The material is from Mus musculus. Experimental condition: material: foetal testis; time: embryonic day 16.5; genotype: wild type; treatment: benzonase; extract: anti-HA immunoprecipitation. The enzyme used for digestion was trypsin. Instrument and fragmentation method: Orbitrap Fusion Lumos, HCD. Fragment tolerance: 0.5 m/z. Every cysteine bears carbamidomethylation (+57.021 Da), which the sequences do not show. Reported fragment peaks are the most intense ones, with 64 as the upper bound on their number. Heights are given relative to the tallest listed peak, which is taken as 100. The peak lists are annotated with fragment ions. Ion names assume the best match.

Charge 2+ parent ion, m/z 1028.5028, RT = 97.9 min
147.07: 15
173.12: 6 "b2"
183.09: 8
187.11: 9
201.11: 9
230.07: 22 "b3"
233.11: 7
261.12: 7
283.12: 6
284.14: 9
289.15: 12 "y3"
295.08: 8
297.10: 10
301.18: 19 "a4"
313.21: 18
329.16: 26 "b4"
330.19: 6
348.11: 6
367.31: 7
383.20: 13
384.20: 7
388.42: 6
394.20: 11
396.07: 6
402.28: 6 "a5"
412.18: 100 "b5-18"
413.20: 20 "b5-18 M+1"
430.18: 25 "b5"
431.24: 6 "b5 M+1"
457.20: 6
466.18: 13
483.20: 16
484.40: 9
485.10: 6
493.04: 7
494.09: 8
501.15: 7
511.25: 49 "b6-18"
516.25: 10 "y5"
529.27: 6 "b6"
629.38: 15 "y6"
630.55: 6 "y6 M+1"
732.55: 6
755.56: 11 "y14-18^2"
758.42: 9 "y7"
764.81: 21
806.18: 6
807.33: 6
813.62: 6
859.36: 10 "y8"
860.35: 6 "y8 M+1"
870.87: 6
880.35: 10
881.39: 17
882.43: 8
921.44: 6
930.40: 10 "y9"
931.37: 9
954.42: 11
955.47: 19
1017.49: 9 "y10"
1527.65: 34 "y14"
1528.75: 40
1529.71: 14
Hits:
1. DGGVTVPYSYSATELQVGGR: 99%
Elemental formula: C89H138N24O32
Theoretical neutral mass: 2054.9909 Da
Precursor mass error: +0.1 ppm
Explained intensity: 49%
Bonds covered: 12 of 19
From protein: Netrin-3 (Ntn3, Q9R1A3)
Residues: 235-254
Species: Mus musculus